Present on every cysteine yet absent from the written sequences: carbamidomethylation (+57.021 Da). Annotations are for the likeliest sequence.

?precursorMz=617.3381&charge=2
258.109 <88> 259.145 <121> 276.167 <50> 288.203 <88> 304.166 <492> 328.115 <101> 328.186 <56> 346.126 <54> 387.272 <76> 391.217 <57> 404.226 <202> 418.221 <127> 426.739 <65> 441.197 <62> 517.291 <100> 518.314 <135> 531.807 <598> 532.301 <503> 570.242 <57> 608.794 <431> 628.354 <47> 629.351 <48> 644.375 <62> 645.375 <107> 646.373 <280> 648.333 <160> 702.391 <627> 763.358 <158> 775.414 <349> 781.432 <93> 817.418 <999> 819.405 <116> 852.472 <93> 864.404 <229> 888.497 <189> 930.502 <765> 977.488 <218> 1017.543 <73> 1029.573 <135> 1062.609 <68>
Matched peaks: {"y2": 276.167, "y4": 404.226, "y6": 645.375, "y8": 817.418, "y9": 930.502, "y10": 1029.573, "b3": 304.166, "b7": 702.391, "int. VLD": 328.186}
Putative IDs:
1. GFVLDGLQGATR	very likely, 90%
Modified residues: none
Calculated mass: 1232.6513 Da
Precursor error: +8.4 ppm
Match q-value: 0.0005
Protein's organism: Myxococcus xanthus
Measured neutral mass: 1232.662 Da
Stretches of unproven order: G1-F2, D5-G6, G9-A10, T11-R12
Probable co-eluting peptide: QELTDMVWGR, 2+, precursor 617.80. Ions: b2 258.109, y3 418.221, y4 517.291, y5 648.333, y6 763.358, y7 864.404, y8 977.488

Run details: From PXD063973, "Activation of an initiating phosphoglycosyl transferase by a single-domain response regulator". Sample source (organism): Myxococcus xanthus DK 1622. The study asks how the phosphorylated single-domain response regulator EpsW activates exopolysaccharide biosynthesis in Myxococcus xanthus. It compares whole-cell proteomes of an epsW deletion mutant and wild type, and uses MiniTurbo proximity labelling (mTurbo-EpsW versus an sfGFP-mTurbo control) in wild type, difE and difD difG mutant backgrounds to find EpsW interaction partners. Sample details: strain: DK1622 background; material: cells. Protease used: trypsin. Tandem mass spectra were obtained on Orbitrap Exploris 480 by means of HCD fragmentation.